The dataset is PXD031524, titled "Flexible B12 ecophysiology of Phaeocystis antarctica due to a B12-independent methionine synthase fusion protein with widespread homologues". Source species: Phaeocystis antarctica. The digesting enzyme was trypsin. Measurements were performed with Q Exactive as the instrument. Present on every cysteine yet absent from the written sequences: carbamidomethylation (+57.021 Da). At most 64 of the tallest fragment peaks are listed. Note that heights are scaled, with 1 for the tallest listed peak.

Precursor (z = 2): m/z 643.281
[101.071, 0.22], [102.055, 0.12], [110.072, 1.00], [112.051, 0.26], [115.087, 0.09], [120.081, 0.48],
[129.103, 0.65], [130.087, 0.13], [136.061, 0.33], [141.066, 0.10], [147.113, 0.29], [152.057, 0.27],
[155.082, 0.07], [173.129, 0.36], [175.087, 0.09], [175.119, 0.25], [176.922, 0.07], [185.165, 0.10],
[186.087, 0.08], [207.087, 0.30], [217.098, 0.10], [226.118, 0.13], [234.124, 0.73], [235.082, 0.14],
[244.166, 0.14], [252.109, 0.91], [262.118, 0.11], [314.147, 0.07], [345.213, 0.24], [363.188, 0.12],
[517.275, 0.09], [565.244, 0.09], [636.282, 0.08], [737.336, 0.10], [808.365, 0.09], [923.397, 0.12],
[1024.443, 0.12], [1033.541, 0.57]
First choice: NFTDATASDTDK
Probability: 99%
Molecular formula: C52H80N14O24
Calculated mass: 1284.5470 Da
Share of listed intensity explained: 34%
Bond coverage: 8 of 11
Species: Phaeocystis antarctica
Fragment matches: 120.081 imm(F) | 129.103 y(1)-H2O | 130.087 y(1)-NH3 | 147.113 y(1) | 234.124 a(2) | 262.118 b(2) | 363.188 y(3) | 565.244 y(5) | 636.282 y(6) | 737.336 y(7) | 808.365 y(8) | 923.397 y(9) | 1024.443 y(10)